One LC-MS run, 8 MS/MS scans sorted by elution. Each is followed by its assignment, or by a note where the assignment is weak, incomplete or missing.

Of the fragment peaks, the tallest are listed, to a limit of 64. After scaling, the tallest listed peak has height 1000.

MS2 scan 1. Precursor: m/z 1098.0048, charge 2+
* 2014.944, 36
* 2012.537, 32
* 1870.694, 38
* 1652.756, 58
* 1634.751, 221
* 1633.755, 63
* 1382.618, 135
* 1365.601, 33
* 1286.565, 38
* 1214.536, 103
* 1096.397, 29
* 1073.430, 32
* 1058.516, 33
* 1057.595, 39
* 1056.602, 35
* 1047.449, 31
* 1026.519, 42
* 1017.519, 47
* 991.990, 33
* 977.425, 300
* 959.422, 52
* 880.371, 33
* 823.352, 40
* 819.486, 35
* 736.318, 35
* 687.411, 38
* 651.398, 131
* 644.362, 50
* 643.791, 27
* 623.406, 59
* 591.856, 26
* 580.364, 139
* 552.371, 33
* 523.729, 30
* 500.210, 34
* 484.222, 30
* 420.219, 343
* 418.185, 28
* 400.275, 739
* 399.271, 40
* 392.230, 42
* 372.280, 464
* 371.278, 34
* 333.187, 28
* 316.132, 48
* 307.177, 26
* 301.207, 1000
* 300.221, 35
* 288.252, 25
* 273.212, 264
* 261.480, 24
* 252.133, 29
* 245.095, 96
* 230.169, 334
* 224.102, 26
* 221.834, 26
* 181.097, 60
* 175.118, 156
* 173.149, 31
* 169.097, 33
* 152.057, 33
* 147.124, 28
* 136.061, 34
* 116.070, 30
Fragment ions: 175.118 [y1 +R], 333.187 [y3 +SA], 420.219 [y4 +S], 736.318 [y7 +SND], 823.352 [y8 +S], 880.371 [y9 +G], 977.425 [y10 +P], 301.207 [b1 +(+229.16)-A], 400.275 [b2 +V], 644.362 [b4 +PM(+15.99)], 959.422 [y10-H2O], 523.729 [y11-H3PO4^2], 1214.536 [y13-H3PO4], 1382.618 [y15-H3PO4], 580.364 [b4-CH4SO], 651.398 [b5-CH4SO], 819.486 [b7-CH4SO], 273.212 [a1], 372.280 [a2], 169.097 [internal AP], 245.095 [internal PM(+15.99)], 316.132 [internal PM(+15.99)A], 484.222 [internal PM(+15.99)APA], 230.169 [whole tag]
Match: (+229.16)-AVPM(+15.99)APAPAS(+79.97)PGSSNDSSAR [very high]
Formula: C84[13C]4H145N25[15N]O35PS | Theoretical neutral mass: 2193.9929 Da | Mass error: +1.0 ppm | Matched intensity: 74%

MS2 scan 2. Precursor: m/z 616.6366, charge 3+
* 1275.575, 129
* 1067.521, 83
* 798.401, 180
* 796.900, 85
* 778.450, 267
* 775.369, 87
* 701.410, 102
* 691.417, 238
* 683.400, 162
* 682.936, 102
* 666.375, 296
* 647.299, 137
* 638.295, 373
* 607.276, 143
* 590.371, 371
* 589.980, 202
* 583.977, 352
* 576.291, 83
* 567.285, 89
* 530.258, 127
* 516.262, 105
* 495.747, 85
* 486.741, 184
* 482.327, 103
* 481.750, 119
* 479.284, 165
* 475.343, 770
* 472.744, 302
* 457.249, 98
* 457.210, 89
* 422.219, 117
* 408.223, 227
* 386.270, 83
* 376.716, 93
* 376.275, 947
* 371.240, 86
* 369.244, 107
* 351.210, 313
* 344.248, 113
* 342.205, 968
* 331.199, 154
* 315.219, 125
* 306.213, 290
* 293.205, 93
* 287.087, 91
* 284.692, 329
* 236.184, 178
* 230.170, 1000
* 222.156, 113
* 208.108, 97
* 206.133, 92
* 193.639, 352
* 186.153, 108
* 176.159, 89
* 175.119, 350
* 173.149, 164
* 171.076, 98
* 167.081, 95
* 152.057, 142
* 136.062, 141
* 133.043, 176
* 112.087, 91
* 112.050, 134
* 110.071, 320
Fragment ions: 376.275 [y1 +K(+229.16)], 475.343 [y2 +V], 590.371 [y3 +D], 691.417 [y4 +T], 778.450 [y5 +S], 1067.521 [y7 +C(+57.02)E], 386.270 [b1 +(+229.16)-R], 193.639 [b1^2], 482.327 [b2-NH3], 284.692 [b3-H3PO4^2], 683.400 [b4-H3PO4], 342.205 [b4-H3PO4^2], 422.219 [b5-H3PO4^2], 486.741 [b6-H3PO4^2], 530.258 [b7-H3PO4^2], 1275.575 [b9-H3PO4], 638.295 [b9-H3PO4^2], 583.977 [parent-H3PO4^3], 112.087 [imm R-NH3], 133.043 [imm C(cam)], 230.170 [whole tag]
Match: (+229.16)-RLS(+79.97)DC(+57.02)ESTDVK(+229.16) [very high]
Formula: C67[13C]8H129N18[15N]2O29PS | Theoretical neutral mass: 1846.8902 Da | Mass error: -1.2 ppm | Matched intensity: 53%

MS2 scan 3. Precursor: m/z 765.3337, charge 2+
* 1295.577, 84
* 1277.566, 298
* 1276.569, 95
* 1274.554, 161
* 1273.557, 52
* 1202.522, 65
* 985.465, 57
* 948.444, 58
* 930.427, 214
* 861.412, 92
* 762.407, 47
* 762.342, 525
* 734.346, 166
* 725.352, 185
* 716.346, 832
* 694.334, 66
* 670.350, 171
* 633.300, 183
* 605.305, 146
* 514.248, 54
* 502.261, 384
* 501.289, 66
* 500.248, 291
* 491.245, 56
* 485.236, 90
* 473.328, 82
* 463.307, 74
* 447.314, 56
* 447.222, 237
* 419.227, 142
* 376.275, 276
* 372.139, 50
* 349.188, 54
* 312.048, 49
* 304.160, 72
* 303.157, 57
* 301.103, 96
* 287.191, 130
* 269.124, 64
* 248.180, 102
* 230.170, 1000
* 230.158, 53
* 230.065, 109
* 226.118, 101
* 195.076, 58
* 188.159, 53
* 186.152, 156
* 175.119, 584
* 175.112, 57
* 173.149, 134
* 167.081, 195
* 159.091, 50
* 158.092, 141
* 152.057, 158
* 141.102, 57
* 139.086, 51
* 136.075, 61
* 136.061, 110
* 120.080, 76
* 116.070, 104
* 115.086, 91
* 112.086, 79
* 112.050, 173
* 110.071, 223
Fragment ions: 175.119 [y1 +R], 304.160 [y2 +E], 502.261 [y4 +PT], 287.191 [b1 +(+229.16)-G], 447.222 [b2 +C(+57.02)], 633.300 [b3 +W], 762.342 [b4 +E], 861.412 [b5 +V], 158.092 [y1-NH3], 485.236 [y4-NH3], 670.350 [y6-H3PO4], 985.465 [y8-H3PO4], 930.427 [b6-H3PO4], 419.227 [a2], 605.305 [a3], 734.346 [a4], 716.346 [parent-H3PO4^2], 112.086 [imm R-NH3], 159.091 [imm W], 230.170 [whole tag]
Match: (+229.16)-GC(+57.02)WEVS(+79.97)PTER [very high]
Formula: C59[13C]4H98N16[15N]O23PS | Theoretical neutral mass: 1528.6584 Da | Mass error: -3.7 ppm | Matched intensity: 54%

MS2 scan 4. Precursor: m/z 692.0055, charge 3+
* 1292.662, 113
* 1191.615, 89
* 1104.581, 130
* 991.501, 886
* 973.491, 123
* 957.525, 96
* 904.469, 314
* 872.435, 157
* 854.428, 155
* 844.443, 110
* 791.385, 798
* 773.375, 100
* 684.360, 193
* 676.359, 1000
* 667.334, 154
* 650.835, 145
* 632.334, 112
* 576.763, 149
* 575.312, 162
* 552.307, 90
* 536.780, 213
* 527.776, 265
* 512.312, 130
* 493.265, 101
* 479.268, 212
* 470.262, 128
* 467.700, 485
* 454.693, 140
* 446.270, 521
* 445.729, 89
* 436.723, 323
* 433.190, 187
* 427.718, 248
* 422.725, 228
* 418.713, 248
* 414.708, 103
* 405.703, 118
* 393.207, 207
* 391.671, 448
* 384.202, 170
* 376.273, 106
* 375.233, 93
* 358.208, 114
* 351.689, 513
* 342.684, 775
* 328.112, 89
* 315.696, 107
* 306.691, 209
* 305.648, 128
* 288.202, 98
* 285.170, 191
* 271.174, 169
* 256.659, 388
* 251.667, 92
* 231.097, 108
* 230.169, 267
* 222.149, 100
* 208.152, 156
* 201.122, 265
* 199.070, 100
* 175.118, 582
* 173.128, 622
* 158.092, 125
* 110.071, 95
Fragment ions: 175.118 [y1 +R], 288.202 [y2 +I], 375.233 [y3 +S], 446.270 [y4 +A], 575.312 [y5 +E], 676.359 [y6 +T], 791.385 [y7 +D], 904.469 [y8 +I], 991.501 [y9 +S], 1104.581 [y10 +I], 1191.615 [y11 +S], 1292.662 [y12 +T], 222.149 [b2^2 +(+229.16)-RG], 305.648 [b3^2 +S(+79.97)], 391.671 [b5^2 +GD], 158.092 [y1-NH3], 271.174 [y2-NH3], 358.208 [y3-NH3], 773.375 [y7-H2O], 973.491 [y9-H2O], 512.312 [b3-H3PO4], 256.659 [b3-H3PO4^2], 285.170 [b4-H3PO4^2], 684.360 [b5-H3PO4], 342.684 [b5-H3PO4^2], 393.207 [b6-H3PO4^2], 433.190 [b6-H2O^2], 872.435 [b7-H3PO4], 436.723 [b7-H3PO4^2], 493.265 [b8-H3PO4^2], 536.780 [b9-H3PO4^2], 576.763 [b9-H2O^2], 650.835 [b11-H3PO4^2], 173.128 [internal SI-CO], 201.122 [internal SI], 231.097 [internal TE], 230.169 [whole tag]
Match: (+229.16)-RGS(+79.97)GDTSISIDTEASIR [very high]
Formula: C78[13C]4H142N24[15N]O35P | Theoretical neutral mass: 2072.9942 Da | Mass error: +0.2 ppm | Matched intensity: 69%

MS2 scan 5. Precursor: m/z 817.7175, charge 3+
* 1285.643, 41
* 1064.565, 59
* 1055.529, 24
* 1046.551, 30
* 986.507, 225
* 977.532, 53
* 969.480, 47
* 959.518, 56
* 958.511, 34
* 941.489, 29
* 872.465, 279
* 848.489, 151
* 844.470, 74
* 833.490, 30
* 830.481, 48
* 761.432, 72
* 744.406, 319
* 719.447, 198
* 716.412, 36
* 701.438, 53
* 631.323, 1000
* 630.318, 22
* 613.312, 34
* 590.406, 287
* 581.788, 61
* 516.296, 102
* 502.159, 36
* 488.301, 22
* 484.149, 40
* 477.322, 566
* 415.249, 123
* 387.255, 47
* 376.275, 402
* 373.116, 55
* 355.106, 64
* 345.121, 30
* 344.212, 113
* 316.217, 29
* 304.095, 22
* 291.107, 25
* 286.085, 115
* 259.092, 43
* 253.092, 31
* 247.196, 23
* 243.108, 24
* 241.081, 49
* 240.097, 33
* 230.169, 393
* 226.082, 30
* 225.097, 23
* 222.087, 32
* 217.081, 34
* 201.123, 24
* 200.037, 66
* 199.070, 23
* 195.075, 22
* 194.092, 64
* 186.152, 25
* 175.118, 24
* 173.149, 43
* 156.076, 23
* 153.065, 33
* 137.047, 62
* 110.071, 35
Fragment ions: 376.275 [y1 +K(+229.16)], 477.322 [y2 +T], 590.406 [y3 +L], 719.447 [y4 +E], 848.489 [y5 +E], 977.532 [y6 +E], 1064.565 [y7 +S], 344.212 [b1 +(+229.16)-N], 415.249 [b2 +A], 516.296 [b3 +T], 631.323 [b4 +D], 744.406 [b5 +L], 872.465 [b6 +Q], 986.507 [b7 +N], 701.438 [y4-H2O], 830.481 [y5-H2O], 959.518 [y6-H2O], 1046.551 [y7-H2O], 613.312 [b4-H2O], 969.480 [b7-NH3], 1055.529 [b8-H2O], 316.217 [a1], 387.255 [a2], 488.301 [a3], 716.412 [a5], 844.470 [a6], 958.511 [a7], 199.070 [internal TD-H2O], 217.081 [internal TD], 241.081 [internal EE-H2O], 243.108 [internal QN], 259.092 [internal EE], 230.169 [whole tag]
Match: (+229.16)-NATDLQNSS(+79.97)M(+15.99)SEEELTK(+229.16) [low]; alternatively (+229.16)-NATDLQNS(+79.97)SM(+15.99)SEEELTK(+229.16) [low]
The peaks do not settle the modification site.

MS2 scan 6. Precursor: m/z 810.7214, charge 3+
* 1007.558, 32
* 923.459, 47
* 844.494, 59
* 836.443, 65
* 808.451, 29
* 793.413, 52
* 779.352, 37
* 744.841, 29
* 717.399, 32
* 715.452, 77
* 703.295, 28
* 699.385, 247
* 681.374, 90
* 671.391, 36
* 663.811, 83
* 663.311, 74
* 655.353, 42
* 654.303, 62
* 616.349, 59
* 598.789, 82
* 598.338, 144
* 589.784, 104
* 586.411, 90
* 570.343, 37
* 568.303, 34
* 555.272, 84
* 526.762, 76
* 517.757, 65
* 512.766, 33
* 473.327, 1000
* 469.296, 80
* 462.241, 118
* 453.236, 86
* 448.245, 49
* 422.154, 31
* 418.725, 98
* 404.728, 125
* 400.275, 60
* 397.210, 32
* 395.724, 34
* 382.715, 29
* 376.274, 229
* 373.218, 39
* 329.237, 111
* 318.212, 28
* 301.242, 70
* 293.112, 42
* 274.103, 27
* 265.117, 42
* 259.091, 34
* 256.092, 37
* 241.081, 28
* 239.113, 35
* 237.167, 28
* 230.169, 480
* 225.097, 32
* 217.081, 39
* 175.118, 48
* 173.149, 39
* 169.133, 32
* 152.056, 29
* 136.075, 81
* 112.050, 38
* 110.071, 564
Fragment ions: 376.274 [y1 +K(+229.16)], 473.327 [y2 +P], 237.167 [y2^2], 586.411 [y3 +L], 715.452 [y4 +E], 844.494 [y5 +E], 1007.558 [y6 +Y], 329.237 [b1 +(+229.16)-V], 400.275 [b2 +A], 469.296 [b3-H3PO4], 598.338 [b4-H3PO4], 699.385 [b5-H3PO4], 779.352 [b5-H2O], 836.443 [b6-H3PO4], 418.725 [b6-H3PO4^2], 462.241 [b7-H3PO4^2], 526.762 [b8-H3PO4^2], 555.272 [b9-H3PO4^2], 598.789 [b10-H3PO4^2], 663.311 [b11-H3PO4^2], 703.295 [b11-H2O^2], 744.841 [b12-H3PO4^2], 301.242 [a1], 217.081 [internal SE], 225.097 [internal HS], 239.113 [internal TH], 241.081 [internal EE-H2O], 256.092 [internal SEG-H2O], 259.091 [internal EE], 265.117 [internal EY-CO], 274.103 [internal SEG], 293.112 [internal EY], 422.154 [internal EYE], 110.071 [imm H], 136.075 [imm Y], 230.169 [whole tag], 663.811 [b11-H3PO4^2 M+1]
Match: (+229.16)-VAS(+79.97)ETHSEGSEYEELPK(+229.16) [moderate]; alternatively (+229.16)-VASET(+79.97)HSEGSEYEELPK(+229.16) [very low]
The peaks do not settle the modification site.

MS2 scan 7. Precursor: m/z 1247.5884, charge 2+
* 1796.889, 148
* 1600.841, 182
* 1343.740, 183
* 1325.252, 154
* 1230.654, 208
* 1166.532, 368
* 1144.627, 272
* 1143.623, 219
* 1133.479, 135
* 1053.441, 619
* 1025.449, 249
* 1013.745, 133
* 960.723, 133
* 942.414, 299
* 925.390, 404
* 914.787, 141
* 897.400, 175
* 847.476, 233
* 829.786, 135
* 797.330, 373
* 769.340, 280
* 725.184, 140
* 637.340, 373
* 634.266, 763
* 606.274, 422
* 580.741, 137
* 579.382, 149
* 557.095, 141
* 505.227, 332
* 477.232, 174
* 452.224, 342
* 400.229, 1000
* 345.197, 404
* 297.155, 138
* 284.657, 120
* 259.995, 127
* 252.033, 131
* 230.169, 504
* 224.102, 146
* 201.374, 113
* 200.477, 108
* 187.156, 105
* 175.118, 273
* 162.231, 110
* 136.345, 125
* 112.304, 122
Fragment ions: 175.118 [y1 +R], 400.229 [y4 +PGA], 345.197 [b1 +(+229.16)-D], 505.227 [b2 +C(+57.02)], 634.266 [b3 +E], 797.330 [b4 +Y], 925.390 [b5 +Q], 1053.441 [b6 +Q], 1166.532 [b7 +I], 637.340 [y7-H3PO4], 847.476 [y9-H3PO4], 1143.623 [y13-H3PO4], 1230.654 [y14-H3PO4], 1343.740 [y15-H3PO4], 477.232 [a2], 606.274 [a3], 769.340 [a4], 897.400 [a5], 1025.449 [a6], 297.155 [internal PGAA], 230.169 [whole tag], 1144.627 [y13-H3PO4 M+1]
Match: (+229.16)-DC(+57.02)EYQQISPGAAPLPAS(+79.97)PGAR [very high]
Formula: C101[13C]4H166N28[15N]O37PS | Theoretical neutral mass: 2493.1562 Da | Mass error: +2.4 ppm | Matched intensity: 69%

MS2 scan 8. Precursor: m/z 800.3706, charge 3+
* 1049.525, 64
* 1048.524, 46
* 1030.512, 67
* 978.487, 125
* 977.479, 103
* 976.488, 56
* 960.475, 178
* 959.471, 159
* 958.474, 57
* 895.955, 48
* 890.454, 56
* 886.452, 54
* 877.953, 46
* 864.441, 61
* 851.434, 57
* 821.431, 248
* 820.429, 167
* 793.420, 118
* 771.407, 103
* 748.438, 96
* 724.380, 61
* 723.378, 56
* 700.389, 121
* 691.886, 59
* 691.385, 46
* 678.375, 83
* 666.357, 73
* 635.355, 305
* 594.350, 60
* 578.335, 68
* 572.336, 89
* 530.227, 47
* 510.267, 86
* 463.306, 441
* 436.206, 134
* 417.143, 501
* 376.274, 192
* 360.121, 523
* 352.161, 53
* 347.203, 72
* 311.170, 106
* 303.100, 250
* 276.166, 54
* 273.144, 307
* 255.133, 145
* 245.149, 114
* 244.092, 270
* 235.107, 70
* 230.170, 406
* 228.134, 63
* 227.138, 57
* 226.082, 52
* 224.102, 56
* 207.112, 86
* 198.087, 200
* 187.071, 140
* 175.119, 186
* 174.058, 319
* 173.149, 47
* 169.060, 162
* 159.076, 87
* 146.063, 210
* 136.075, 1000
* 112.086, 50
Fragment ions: 376.274 [y1 +K(+229.16)], 463.306 [y2 +S], 578.335 [y3 +D], 635.355 [y4 +G], 748.438 [y5 +L], 174.058 [b1 +(+42.01)-M], 303.100 [b2 +E], 360.121 [b3 +G], 417.143 [b4 +G], 530.227 [b5 +L], 594.350 [y9-H3PO4^2], 700.389 [y11-H3PO4^2], 793.420 [y13-H3PO4^2], 886.452 [y15-H3PO4^2], 146.063 [a1], 226.082 [internal EGG-H2O], 228.134 [internal GGL], 244.092 [internal EGG], 112.086 [imm R-NH3], 230.170 [whole tag]
Match: (+42.01)-MEGGLADGEPDRTS(+79.97)LLGDSK(+229.16) [low]; alternatively (+42.01)-MEGGLADGEPDRT(+79.97)SLLGDSK(+229.16) [low]
The peaks do not settle the modification site.

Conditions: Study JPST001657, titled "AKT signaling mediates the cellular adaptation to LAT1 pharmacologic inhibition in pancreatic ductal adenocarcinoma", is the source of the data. Species sampled: Homo sapiens. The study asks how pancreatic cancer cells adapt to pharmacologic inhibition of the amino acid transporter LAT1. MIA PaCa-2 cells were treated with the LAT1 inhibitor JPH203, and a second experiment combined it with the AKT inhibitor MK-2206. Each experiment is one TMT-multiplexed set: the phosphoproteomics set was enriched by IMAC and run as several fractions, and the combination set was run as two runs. Cell lysates digested, labelled with tandem mass tags, phosphopeptides enriched by immobilized metal affinity chromatography (stepwise elution fractions); LC-MS/MS on a Q Exactive with MS2-based TMT quantitation. Proteins were digested with trypsin. For these measurements the instrument was Q Exactive.